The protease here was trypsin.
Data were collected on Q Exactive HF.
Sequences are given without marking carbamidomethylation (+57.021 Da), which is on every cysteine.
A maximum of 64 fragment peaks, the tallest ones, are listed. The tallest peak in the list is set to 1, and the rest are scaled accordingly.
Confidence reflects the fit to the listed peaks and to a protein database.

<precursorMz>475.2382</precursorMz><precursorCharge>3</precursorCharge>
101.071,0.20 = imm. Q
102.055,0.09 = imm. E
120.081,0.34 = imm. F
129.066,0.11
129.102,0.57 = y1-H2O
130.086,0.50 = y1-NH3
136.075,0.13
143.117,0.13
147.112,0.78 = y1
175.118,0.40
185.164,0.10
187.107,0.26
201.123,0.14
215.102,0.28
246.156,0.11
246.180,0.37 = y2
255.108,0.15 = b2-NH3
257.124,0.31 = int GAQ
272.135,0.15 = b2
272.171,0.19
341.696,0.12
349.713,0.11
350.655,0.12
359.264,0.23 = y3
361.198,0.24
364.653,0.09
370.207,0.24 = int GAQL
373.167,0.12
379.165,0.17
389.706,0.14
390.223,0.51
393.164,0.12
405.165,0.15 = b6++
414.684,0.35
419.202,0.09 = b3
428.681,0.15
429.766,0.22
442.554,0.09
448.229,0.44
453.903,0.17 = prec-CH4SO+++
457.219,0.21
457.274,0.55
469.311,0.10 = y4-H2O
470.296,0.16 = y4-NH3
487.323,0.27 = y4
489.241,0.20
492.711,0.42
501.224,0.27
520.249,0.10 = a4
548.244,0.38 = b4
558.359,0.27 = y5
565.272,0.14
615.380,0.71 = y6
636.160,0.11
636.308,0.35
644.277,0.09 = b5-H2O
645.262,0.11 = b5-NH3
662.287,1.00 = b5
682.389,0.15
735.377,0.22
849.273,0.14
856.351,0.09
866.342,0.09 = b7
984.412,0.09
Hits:
#1 DRFENM[+15.9949]GAQLVK, 99%
Modified residues: oxidation on M6
Elemental formula: C60H98N18O20S
Calculated monoisotopic mass: 1422.6925 Da
Precursor error: +0.2 ppm
Share of listed intensity explained: 50%
Cleavages seen: 10 of 11
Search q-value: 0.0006
Observed mass: 1422.693 Da
Residues the ladder does not order: D1-R2